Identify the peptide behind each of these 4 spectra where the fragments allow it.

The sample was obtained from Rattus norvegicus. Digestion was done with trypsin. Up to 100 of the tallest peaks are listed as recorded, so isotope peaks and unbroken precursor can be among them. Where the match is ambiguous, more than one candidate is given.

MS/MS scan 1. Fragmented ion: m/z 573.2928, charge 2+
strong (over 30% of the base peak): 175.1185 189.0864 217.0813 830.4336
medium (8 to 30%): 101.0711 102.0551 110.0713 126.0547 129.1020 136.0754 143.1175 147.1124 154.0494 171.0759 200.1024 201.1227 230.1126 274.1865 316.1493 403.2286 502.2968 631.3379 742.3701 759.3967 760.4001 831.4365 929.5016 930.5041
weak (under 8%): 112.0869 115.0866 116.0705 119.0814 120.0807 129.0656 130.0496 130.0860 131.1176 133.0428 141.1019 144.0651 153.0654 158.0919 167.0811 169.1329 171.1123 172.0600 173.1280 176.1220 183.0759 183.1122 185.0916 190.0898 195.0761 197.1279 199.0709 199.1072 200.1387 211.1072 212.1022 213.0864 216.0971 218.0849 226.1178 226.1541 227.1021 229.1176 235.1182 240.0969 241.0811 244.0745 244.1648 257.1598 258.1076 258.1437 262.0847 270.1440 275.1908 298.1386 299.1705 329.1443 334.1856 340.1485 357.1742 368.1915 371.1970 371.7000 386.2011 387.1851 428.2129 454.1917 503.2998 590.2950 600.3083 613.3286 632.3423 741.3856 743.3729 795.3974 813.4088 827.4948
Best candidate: SEVAQEVEVR
Posterior probability: 99%
Peak annotations: 101.0711 [immonium Q] | 102.0551 [immonium E] | 112.0869 [immonium R-NH3] | 143.1175 [internal VA-CO] | 158.0919 [y1-NH3+] | 171.1123 [internal VA] | 175.1185 [y1+] | 176.1220 [y1+ M+1] | 189.0864 [a2+] | 190.0898 [a2+ M+1] | 199.0709 [b2-H2O+] | 200.1024 [internal AQ] | 201.1227 [internal EV-CO] | 211.1072 [internal EV-H2O] | 217.0813 [b2+] | 218.0849 [b2+ M+1] | 229.1176 [internal EV] | 230.1126 [internal QE-CO] | 240.0969 [internal QE-H2O] | 257.1598 [y2-NH3+] | 258.1076 [internal QE] | 274.1865 [y2+] | 275.1908 [y2+ M+1] | 298.1386 [b3-H2O+] | 299.1705 [internal VAQ] | 316.1493 [b3+] | 329.1443 [internal AQE] | 357.1742 [internal QEV] | 371.1970 [y6-H2O++] | 371.7000 [y6-H2O++ M+1] | 386.2011 [y3-NH3+] | 387.1851 [b4+] | 403.2286 [y3+] | 428.2129 [internal EVAQ] | 502.2968 [y4+] | 503.2998 [y4+ M+1] | 613.3286 [y5-H2O+] | 631.3379 [y5+] | 632.3423 [y5+ M+1] | 741.3856 [y6-H2O+] | 742.3701 [y6-NH3+] | 743.3729 [y6-NH3+ M+1] | 759.3967 [y6+] | 760.4001 [y6+ M+1] | 813.4088 [y7-NH3+] | 830.4336 [y7+] | 831.4365 [y7+ M+1] | 929.5016 [y8+] | 930.5041 [y8+ M+1]

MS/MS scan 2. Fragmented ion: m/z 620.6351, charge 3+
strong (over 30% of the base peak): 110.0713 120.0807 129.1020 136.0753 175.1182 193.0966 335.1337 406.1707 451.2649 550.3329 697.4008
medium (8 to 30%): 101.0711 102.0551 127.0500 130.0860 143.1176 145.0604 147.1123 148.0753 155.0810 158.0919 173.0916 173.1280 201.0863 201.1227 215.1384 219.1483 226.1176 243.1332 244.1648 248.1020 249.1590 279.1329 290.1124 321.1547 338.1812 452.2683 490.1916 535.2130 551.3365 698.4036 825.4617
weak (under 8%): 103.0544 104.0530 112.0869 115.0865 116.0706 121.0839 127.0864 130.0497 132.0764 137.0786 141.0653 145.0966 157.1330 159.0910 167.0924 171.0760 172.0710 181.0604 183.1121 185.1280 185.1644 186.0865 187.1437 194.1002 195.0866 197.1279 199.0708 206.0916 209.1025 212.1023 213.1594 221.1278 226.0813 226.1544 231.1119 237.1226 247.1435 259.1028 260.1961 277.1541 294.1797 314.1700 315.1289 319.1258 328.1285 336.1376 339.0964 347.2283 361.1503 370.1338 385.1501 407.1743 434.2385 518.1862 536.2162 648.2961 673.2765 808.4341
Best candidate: [Carbamidomethyl]-YNAELESGNQFVLYR
Posterior probability: 75%
Peak annotations: 101.0711 [immonium Q] | 102.0551 [immonium E] | 112.0869 [immonium R-NH3] | 120.0807 [immonium F] | 121.0839 [immonium F M+1] | 127.0500 [internal SG-H2O] | 136.0753 [immonium Y] | 137.0786 [immonium Y M+1] | 145.0604 [internal SG] | 158.0919 [y1-NH3+] | 172.0710 [internal GN] | 173.0916 [internal AE-CO] | 175.1182 [y1+] | 185.1644 [internal VL-CO] | 186.0865 [internal NA] | 193.0966 [a1+] | 194.1002 [a1+ M+1] | 201.0863 [internal AE] | 213.1594 [internal VL] | 215.1384 [internal EL-CO] | 219.1483 [internal FV-CO] | 243.1332 [internal EL] | 247.1435 [internal FV] | 249.1590 [internal LY-CO] | 259.1028 [internal SGN] | 277.1541 [internal LY] | 314.1700 [internal AEL] | 315.1289 [internal NAE] | 321.1547 [y2-NH3+] | 335.1337 [b2+] | 336.1376 [b2+ M+1] | 338.1812 [y2+] | 406.1707 [b3+] | 407.1743 [b3+ M+1] | 434.2385 [y3-NH3+] | 451.2649 [y3+] | 452.2683 [y3+ M+1] | 518.1862 [b4-NH3+] | 535.2130 [b4+] | 536.2162 [b4+ M+1] | 550.3329 [y4+] | 551.3365 [y4+ M+1] | 648.2961 [b5+] | 697.4008 [y5+] | 698.4036 [y5+ M+1] | 808.4341 [y6-NH3+] | 825.4617 [y6+]

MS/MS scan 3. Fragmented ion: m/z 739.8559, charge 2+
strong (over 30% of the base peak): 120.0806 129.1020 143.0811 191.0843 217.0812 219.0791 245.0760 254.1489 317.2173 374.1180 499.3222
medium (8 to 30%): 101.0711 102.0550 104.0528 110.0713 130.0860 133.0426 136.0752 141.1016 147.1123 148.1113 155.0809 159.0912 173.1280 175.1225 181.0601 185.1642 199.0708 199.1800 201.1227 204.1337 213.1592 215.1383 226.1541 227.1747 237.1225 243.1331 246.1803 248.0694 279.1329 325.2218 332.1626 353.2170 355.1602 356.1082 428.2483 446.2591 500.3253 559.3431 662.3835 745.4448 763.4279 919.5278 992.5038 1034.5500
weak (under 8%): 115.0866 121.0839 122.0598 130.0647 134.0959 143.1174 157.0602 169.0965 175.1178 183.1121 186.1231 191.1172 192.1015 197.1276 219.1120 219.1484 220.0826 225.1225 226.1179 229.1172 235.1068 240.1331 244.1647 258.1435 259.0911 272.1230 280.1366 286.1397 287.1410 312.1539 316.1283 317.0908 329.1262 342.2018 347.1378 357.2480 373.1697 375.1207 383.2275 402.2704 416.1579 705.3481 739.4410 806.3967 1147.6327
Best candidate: DEELSC[Carbamidomethyl]SVLE[Carbamidomethyl]LK
Posterior probability: 30%
Next best: DEELSC[Carbamidomethyl]SVLELK[Carbamidomethyl], 10%
The peaks do not settle the modification site.
Peak annotations, taking the likeliest candidate: 102.0550 [immonium E] | 129.1020 [y1-H2O+] | 130.0860 [y1-NH3+] | 133.0426 [immonium C(cam)] | 147.1123 [y1+] | 217.0812 [a2+] | 245.0760 [b2+] | 329.1262 [internal C[Carbamidomethyl]SV-H2O] | 347.1378 [internal C[Carbamidomethyl]SV] | 356.1082 [b3-H2O+] | 374.1180 [b3+] | 375.1207 [b3+ M+1] | 428.2483 [y3-H2O+] | 446.2591 [y3+] | 559.3431 [y4+] | 745.4448 [y6+] | 992.5038 [y8+]

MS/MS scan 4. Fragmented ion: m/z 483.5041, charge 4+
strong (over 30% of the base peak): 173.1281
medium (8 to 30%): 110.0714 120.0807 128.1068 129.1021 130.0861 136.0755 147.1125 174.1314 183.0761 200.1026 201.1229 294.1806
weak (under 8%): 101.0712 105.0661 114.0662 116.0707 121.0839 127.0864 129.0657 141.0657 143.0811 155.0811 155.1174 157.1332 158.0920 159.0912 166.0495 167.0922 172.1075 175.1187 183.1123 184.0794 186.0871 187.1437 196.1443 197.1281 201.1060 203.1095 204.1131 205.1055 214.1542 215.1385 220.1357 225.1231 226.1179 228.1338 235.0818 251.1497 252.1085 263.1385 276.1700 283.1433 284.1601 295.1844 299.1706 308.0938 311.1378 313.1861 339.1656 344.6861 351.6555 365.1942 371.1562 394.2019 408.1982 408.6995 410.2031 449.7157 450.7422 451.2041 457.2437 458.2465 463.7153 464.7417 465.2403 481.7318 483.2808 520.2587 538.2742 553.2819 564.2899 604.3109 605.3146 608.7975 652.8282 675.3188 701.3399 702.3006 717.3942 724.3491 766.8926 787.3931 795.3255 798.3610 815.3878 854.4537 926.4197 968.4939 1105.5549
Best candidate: SIAQLNAQHNHIFYFK
Posterior probability: 50%
Next best: SIAQLNAQHNHLFYFK, 50%
These differ only by I and L, which have the same mass.
Peak annotations, taking the likeliest candidate: 101.0712 [immonium Q] | 110.0714 [immonium H] | 120.0807 [immonium F] | 121.0839 [immonium F M+1] | 129.1021 [y1-H2O+] | 130.0861 [y1-NH3+] | 136.0755 [immonium Y] | 147.1125 [y1+] | 158.0920 [internal NA-CO] | 172.1075 [internal AQ-CO] | 173.1281 [a2+] | 174.1314 [a2+ M+1] | 183.1123 [b2-H2O+] | 186.0871 [internal NA] | 200.1026 [internal AQ] | 201.1060 [internal AQ M+1] | 201.1229 [b2+] | 228.1338 [internal LN] | 251.1497 [internal HI] | 252.1085 [internal HN] | 276.1700 [y2-H2O+] | 283.1433 [internal FY-CO] | 294.1806 [y2+] | 295.1844 [y2+ M+1] | 299.1706 [internal LNA] | 311.1378 [internal FY] | 313.1861 [internal IAQ] | 365.1942 [internal NHI] | 451.2041 [internal NAQH] | 457.2437 [y3+] | 458.2465 [y3+ M+1] | 553.2819 [y8++] | 604.3109 [y4+] | 605.3146 [y4+ M+1] | 608.7975 [y9-NH3++] | 652.8282 [y10++] | 701.3399 [y11-NH3++] | 717.3942 [y5+] | 854.4537 [y6+] | 968.4939 [y7+] | 1105.5549 [y8+]